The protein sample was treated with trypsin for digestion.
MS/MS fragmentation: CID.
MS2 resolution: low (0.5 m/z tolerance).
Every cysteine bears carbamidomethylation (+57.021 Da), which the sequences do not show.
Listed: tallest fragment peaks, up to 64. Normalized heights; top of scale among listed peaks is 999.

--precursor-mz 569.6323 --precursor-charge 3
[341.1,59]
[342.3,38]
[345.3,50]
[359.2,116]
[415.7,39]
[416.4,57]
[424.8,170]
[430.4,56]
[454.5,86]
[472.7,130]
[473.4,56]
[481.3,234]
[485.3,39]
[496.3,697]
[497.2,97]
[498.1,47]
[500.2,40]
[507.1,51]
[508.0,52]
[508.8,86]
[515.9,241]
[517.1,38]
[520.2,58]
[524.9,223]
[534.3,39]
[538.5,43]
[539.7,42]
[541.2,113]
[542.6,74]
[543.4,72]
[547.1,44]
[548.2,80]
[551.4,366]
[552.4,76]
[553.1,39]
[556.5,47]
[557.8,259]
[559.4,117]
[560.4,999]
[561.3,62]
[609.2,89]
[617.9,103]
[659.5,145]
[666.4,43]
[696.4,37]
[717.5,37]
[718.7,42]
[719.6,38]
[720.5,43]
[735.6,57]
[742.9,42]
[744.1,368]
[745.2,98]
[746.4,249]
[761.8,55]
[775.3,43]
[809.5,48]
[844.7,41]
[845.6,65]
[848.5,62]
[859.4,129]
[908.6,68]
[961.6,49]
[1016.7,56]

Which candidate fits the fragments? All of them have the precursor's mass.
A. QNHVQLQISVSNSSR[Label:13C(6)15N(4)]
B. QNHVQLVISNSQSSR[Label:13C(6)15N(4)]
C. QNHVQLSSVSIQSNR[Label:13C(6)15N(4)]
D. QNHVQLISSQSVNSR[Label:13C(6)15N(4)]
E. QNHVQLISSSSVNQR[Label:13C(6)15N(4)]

Answer: A

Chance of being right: 99%
Peak assignments:
  359.2 y3
  424.8 b7^2+
  430.4 y8^2+
  472.7 b8-H2O^2+ or b8-NH3^2+
  473.4 y4
  481.3 b8^2+
  515.9 b9-H2O^2+
  524.9 b9^2+
  560.4 y5
  561.3 y5 isotope
  617.9 b11^2+
  659.5 y6
  720.5 b6
  746.4 y7
  848.5 b7
  859.4 y8
  961.6 b8